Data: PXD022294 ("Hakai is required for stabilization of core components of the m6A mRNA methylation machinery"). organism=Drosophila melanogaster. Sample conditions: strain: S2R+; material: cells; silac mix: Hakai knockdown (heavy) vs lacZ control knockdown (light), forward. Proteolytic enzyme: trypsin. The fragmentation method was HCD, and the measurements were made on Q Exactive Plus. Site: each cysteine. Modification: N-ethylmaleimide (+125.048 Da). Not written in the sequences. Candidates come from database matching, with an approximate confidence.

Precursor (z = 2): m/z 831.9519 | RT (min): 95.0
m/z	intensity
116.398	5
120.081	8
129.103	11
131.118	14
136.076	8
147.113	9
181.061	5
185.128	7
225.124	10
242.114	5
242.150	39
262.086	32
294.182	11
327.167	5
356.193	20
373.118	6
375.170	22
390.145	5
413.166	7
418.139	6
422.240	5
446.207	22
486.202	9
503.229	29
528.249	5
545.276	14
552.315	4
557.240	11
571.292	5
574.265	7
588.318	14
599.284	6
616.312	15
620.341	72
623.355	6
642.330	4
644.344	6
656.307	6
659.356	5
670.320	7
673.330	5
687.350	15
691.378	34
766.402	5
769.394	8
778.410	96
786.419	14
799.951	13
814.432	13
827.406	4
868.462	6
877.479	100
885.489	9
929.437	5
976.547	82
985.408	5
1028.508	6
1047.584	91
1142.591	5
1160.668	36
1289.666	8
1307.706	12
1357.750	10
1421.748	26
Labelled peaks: y8 (877.48), y7 (778.41), y10 (1047.58), y9 (976.55), y5 (620.34), b2 (242.15), y11 (1160.67), y6 (691.38), internal NM(+15.99) (262.09), b4 (503.23), y13 (1421.75), internal NM(+15.99)L (375.17), internal NM(+15.99)LA (446.21), b3 (356.19), b6 (687.35), b5 (616.31), b7 (786.42), a5 (588.32), precursor-CH4SO++ (799.95), y12 (1307.71), y1-H2O (129.10), y2 (294.18), b2-NH3 (225.12), y13-CH4SO (1357.75), y1 (147.11), b4-NH3 (486.20), b8 (885.49), immonium F (120.08), b7-NH3 (769.39), b6-NH3 (670.32), internal LA (185.13), b5-NH3 (599.28), b6-CH4SO (623.36), b8-NH3 (868.46), y3 (422.24), y14-H2O++ (766.40), internal PTQ (327.17), internal QNM(+15.99) (390.15), a6 (659.36), b5-CH4SO (552.32)
Top candidate: LQNM(+15.99)LAVVSAPTQFK
Confidence: 99%
Modifications: oxidation on M4
Molecular formula: C74H123N19O22S
Calculated monoisotopic mass: 1661.8811 Da
Bonds covered: 12 of 14
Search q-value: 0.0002
Neutral mass: 1661.889 Da
Order not fixed by the main ion series: L1-Q2, P11-T12